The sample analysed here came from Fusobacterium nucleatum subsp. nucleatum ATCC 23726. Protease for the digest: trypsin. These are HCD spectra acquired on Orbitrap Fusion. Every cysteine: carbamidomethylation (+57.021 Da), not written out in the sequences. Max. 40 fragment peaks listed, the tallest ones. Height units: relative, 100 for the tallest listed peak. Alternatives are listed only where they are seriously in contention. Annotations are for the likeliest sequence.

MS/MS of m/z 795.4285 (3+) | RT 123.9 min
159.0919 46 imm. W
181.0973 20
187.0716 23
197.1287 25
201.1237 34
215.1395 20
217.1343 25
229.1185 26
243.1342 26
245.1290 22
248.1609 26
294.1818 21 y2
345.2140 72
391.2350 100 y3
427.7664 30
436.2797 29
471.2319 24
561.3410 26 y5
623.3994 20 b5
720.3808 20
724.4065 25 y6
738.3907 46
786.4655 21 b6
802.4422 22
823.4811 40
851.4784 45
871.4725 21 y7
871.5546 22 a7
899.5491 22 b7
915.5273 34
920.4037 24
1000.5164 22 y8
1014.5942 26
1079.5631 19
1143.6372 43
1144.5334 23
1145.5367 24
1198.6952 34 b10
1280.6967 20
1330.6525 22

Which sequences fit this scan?
RKPLQYILGEWEFYGLPFK, confident